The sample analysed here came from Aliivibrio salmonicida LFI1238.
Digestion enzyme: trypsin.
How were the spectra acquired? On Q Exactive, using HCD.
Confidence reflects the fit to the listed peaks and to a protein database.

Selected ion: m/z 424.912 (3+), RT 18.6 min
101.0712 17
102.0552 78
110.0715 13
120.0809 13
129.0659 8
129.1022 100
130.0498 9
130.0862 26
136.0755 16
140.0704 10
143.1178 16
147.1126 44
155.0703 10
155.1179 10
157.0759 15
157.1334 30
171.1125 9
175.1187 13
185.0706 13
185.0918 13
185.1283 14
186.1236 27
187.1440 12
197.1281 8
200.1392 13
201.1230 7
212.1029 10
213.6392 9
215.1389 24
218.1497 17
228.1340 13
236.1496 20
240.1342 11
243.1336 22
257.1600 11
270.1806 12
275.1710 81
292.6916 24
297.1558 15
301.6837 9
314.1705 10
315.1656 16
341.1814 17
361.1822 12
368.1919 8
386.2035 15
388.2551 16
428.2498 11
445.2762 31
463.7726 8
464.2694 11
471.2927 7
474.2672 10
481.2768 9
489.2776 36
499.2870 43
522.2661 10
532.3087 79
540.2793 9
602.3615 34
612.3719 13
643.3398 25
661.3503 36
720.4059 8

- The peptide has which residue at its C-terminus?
  That is lysine (K).

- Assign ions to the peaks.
  * 147.11 = y1
* 218.15 = y2
* 275.17 = y3
* 388.26 = y4
* 445.28 = y5
* 532.31 = y6
* 661.35 = y7
* 186.12 = b2
* 315.17 = b3
* 428.25 = b4
* 499.29 = b5
* 612.37 = b6
* 129.10 = y1-18
* 130.09 = y1-17
* 200.14 = y2-18
* 201.12 = y2-17
* 257.16 = y3-18
* 643.34 = y7-18
* 297.16 = b3-18
* 481.28 = b5-18
* 471.29 = a5
* 228.13 = internal GIG
* 314.17 = internal ELA
* 102.06 = E immonium

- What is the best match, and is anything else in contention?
  GKELALESGIGAK
Probability: 99%

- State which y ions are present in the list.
  y1, y2, y3, y4, y5, y6 and y7.